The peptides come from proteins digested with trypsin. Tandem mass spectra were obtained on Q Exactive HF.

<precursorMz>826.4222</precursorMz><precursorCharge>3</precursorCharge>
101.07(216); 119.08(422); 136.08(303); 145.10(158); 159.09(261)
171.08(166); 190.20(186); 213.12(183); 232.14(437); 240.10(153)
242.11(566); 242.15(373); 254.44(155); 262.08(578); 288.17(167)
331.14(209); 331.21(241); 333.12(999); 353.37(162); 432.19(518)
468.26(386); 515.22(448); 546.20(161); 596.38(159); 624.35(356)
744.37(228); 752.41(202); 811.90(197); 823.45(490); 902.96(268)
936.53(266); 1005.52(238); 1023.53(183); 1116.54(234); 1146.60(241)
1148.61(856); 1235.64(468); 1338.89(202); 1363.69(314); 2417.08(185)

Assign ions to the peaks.
imm. Q 101.07, y2 232.14, int LQ 242.15, b2 262.08, int C(+57.02)AV 331.14, y3 331.21, b3 333.12, b4 432.19, y4 468.26, y6 624.35, b7 744.37, y7 752.41, y8 823.45, y17^2 902.96, y9 936.53, y19^2 1023.53, y11 1148.61, y12 1235.64, y13 1363.69

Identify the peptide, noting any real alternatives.
TC(+57.02)AVLQAIEQQSPDIAQGVHVGR (0.99)

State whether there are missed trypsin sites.
The peptide contains none.

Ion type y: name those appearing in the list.
y2, y3, y4, y6, y7, y8, y9, y11, y12, y13, y17 and y19.